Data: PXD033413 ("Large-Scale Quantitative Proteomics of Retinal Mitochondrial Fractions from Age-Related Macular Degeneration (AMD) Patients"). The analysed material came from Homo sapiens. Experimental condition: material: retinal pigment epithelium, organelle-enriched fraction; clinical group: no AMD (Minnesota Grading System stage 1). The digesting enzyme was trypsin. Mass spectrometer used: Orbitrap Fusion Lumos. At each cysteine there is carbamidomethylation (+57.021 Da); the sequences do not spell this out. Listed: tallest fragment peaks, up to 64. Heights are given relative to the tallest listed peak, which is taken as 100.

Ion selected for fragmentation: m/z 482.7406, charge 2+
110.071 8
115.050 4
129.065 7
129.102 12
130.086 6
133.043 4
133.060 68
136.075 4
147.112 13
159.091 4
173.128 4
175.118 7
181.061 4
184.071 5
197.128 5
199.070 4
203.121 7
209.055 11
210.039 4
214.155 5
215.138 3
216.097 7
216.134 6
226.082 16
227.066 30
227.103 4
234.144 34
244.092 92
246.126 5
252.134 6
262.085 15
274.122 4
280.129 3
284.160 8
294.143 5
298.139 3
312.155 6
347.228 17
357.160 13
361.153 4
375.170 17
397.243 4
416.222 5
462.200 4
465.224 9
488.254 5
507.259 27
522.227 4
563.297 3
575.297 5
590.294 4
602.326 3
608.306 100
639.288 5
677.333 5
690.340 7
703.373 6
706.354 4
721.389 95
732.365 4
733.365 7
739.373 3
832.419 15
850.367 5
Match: DQITCISK
Confidence in the match: firm
Next best: none
PTMs: only the fixed ones; Chemical formula: C39H69N11O15S; Precursor error: -3.0 ppm; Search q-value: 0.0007; Source protein: Prolow-density lipoprotein receptor-related protein 1 (LRP1, Q07954); Protein's organism: Homo sapiens; Observed mass: 963.467 Da; Residues whose order the peaks leave open: D1-Q2
Fragment assignments: y1-H2O = 129.102, y1-NH3 = 130.086, immonium C(cam) = 133.043, y1 = 147.112, internal-IT-H2O = 197.128, internal-IT = 215.138, a2 = 216.097, y2-H2O = 216.134, b2-H2O = 226.082, b2-NH3 = 227.066, y2 = 234.144, b2 = 244.092, internal-CI-CO = 246.126, internal-TC = 262.085, internal-CI = 274.122, y3 = 347.228, internal-ITC-H2O = 357.160, internal-CIS = 361.153, internal-ITC = 375.170, y7-H2O²⁺ = 416.222, internal-TCIS = 462.200, internal-ITCI = 488.254, y4 = 507.259, y5-H2O = 590.294, y5 = 608.306, y6-H2O = 703.373, y6 = 721.389, y7-NH3 = 832.419